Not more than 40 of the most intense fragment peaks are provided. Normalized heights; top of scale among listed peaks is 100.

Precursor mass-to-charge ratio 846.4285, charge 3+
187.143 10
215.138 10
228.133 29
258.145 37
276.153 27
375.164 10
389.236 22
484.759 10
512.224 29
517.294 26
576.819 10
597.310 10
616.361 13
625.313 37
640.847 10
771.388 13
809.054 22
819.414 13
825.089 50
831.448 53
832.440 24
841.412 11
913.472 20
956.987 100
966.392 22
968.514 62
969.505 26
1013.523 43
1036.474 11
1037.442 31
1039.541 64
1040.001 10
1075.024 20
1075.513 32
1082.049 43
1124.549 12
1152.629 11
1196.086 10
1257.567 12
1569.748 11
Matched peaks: y2 +EK = 276.153; y3 +I = 389.236; y5 +GA = 517.294; y6 +V = 616.361; y8 +SQ = 831.448; y9 +H = 968.514; y9++ = 484.759; y10 +A = 1039.541; y11 +L = 1152.629; y11++ = 576.819; y12++ +Q = 640.847; y17++ = 913.472; y18++ +S = 956.987; y19++ +L = 1013.523; y20++ +H = 1082.049; b2 +IN = 228.133; b3 +M[Oxidation] = 375.164; b4 +H = 512.224; b5 +L = 625.313; b11 = 1257.567; b14 +QLA = 1569.748; b20++ = 1075.024; b22++ +IE = 1196.086; y2-H2O = 258.145; b10-H2O = 1124.549; a5 = 597.310; precursor-CH4SO+++ = 825.089; internal TI-CO = 187.143; internal TI = 215.138
Proposed peptides:
1. INM[Oxidation]HLSSETIDQLAHSQVGAIEK 99%
Elemental formula: C107H177N31O38S; Calculated monoisotopic mass: 2536.2592 Da; Mass error: +1.8 ppm; Share of listed intensity explained: 79%; Backbone bonds with an ion: 15 of 22; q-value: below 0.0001; Source protein: CH-like domain-containing protein (100123853, A0A7M7G9Z5); Protein's organism: Nasonia vitripennis; Residues the ladder does not order: I1-N2, S7-D11, S16-Q17, G19-A20

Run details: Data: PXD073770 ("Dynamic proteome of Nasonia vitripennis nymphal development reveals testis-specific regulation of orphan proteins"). Organism(s): Nasonia vitripennis. Cleavage enzyme: trypsin. Analysis was carried out on Q Exactive HF.